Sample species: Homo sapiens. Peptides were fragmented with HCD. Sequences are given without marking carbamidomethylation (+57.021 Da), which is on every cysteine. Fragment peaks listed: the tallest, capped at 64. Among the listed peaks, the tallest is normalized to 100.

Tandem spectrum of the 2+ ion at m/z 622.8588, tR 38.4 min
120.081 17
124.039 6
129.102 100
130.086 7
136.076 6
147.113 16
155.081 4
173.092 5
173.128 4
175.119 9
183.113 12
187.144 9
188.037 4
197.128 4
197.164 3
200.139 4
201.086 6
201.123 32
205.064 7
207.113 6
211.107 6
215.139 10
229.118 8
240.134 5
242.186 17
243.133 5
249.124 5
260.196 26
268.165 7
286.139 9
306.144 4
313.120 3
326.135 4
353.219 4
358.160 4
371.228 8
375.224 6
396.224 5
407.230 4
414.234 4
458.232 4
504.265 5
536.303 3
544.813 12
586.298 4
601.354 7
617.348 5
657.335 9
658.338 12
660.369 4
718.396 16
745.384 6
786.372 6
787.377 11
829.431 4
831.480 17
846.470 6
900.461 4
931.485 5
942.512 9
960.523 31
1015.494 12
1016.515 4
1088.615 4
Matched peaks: 147.113 = y1 +K | 260.196 = y2 +L | 375.224 = y3 +D | 504.265 = y4 +E | 617.348 = y5 +L | 718.396 = y6 +T | 831.480 = y7 +L | 960.523 = y8 +E | 1088.615 = y9 +K | 544.813 = y9(2+) | 414.234 = b3 +[Carbamyl]-LKE | 371.228 = b6(2+) +LTL | 130.086 = y1-17 | 242.186 = y2-18 | 942.512 = y8-18 | 536.303 = y9-17(2+) | 268.165 = b2-17 | 396.224 = b3-18 | 129.102 = a1 | 187.144 = int(LT-28) | 197.128 = int(LT-18) | 201.123 = int(DL-28) | 215.139 = int(LT) | 229.118 = int(DL) | 243.133 = int(EL) | 358.160 = int(LED)
Sequence: [Carbamyl]-LKELTLEDLK (99%)
PTMs: carbamylation on the N-terminus | Monoisotopic mass: 1243.7024 Da | Matched intensity: 61% | Protein match: Monocyte differentiation antigen CD14 (CD14, P08571) | Position in protein: 118-127 | Taxon: Homo sapiens